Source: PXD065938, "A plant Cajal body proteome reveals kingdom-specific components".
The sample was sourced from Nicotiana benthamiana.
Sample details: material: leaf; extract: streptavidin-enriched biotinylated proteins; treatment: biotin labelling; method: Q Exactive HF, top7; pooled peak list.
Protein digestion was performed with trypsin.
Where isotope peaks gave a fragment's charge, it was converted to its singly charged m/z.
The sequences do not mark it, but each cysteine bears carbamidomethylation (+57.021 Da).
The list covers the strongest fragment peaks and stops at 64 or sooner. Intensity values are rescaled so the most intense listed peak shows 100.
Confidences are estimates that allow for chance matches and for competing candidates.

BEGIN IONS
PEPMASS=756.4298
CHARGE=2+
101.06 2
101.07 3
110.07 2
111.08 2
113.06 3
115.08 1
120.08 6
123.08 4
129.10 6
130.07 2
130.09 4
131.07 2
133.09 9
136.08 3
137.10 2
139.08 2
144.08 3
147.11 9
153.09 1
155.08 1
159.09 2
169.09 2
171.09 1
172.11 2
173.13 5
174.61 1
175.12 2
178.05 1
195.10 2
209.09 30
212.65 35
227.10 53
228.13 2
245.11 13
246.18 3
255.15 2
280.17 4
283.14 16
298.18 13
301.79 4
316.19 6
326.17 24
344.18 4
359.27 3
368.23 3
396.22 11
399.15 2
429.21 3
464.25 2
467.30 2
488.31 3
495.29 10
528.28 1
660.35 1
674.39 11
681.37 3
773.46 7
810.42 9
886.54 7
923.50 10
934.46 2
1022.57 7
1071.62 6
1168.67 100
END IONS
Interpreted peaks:
147.11 y1 +K
246.18 y2 +V
359.27 y3 +I
488.31 y4 +E
674.39 y5 +W
773.46 y6 +V
886.54 y7 +L
1071.62 y9 +GQ
1168.67 y10 +P
245.11 b2 +[Acetyl]-TT
344.18 b3 +V
129.10 y1-H2O
130.09 y1-NH3
227.10 b2-H2O
326.17 b3-H2O
316.19 a3
155.08 int. PG
280.17 int. TVP-H2O
283.14 int. PGQ
298.18 int. TVP
396.22 int. PGQL
429.21 int. WEI
495.29 int. PGQLV
528.28 int. LVWE
681.37 int. PGQLVW
101.07 immonium Q
159.09 immonium W
Hits:
1) [Acetyl]-TTVPGQLVWEIVK: 99%
PTMs: acetylation on the N-terminus; Formula: C71H114N16O20; Mass error: +3.6 ppm; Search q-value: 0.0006; Measured neutral mass: 1510.845 Da; Stretches of unproven order: T1-T2, G5-Q6